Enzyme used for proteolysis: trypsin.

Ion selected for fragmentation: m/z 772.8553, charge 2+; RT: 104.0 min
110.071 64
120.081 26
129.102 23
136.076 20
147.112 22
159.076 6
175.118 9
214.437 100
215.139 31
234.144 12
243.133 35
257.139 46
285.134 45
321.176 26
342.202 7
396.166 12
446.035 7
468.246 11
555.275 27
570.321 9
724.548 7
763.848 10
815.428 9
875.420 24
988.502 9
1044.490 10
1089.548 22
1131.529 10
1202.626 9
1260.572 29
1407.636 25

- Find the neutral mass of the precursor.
  It comes to 1543.696 Da, via (m/z − 1.00728) × 2.

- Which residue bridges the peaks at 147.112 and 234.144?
  The match is serine (S): gap 87.032, residue mass 87.032.

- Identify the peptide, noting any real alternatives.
  HFESGGDFLSFSSK
Estimated confidence: very high
Also possible: -

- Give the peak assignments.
  y1 147.11 | y2 234.14 | y3 321.18 | y4 468.25 | y5 555.28 | y7 815.43 | y10 1044.49 | y11 1131.53 | y12 1260.57 | y13 1407.64 | b2 285.13 | y1-H2O 129.10 | b3-H2O 396.17 | a2 257.14 | precursor-H2O++ 763.85 | imm H 110.07 | imm F 120.08

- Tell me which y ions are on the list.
  y1, y2, y3, y4, y5, y7, y10, y11, y12 and y13.

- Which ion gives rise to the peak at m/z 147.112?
  What appears at m/z 147.112 is y1, namely the last residue (K), charge 1+.

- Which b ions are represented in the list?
  b2.